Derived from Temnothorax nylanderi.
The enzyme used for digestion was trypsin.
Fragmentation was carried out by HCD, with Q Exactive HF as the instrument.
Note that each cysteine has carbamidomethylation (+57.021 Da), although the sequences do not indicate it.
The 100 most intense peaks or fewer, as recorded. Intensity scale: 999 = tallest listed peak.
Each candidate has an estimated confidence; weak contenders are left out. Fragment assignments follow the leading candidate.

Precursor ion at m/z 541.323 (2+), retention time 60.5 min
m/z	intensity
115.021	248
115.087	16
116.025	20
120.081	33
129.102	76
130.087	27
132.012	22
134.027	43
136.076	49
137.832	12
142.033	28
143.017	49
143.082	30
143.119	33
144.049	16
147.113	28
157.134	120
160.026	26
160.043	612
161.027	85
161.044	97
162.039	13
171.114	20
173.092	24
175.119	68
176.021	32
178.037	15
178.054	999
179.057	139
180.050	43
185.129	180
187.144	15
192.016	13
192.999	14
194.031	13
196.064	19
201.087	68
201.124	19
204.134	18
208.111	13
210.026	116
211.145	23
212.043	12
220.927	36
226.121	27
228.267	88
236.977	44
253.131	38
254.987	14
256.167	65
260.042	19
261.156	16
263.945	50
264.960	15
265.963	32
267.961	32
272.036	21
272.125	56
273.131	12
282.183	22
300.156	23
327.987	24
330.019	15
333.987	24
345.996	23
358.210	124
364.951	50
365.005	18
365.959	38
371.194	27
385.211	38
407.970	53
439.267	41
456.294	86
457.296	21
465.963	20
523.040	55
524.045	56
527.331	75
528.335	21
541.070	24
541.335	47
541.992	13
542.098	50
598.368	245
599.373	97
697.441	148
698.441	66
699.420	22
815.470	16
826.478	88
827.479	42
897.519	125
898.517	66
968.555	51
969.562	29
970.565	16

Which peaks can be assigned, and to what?
598.368 -> y6 | 185.129 -> b2 | 697.441 -> y7 | 897.519 -> y9 | 157.134 -> a2 | 599.373 -> y6 iso1 | 826.478 -> y8 | 456.294 -> y4 | 527.331 -> y5 | 175.119 -> y1 | 898.517 -> y9 iso1 | 698.441 -> y7 iso1 | 256.167 -> b3 | 272.125 -> int AAE | 968.555 -> y10 | 827.479 -> y8 iso1 | 439.267 -> y4-NH3 | 385.211 -> b4 | 969.562 -> y10 iso1 | 371.194 -> int AAEV | 300.156 -> int AEV | 282.183 -> int APL | 528.335 -> y5 iso1 | 457.296 -> y4 iso1 | 970.565 -> y10 iso2 | 273.131 -> int AAE iso1

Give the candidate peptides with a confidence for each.
IAAEVAAPLAR (prob. 0.99)

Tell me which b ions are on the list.
b2, b3 and b4.

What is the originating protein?
Flotillin-2 isoform X1 (LOC112453312, A0A6J1PJH7, Temnothorax curvispinosus), residues 367 to 377 (not unique: other genes encoding it, 1).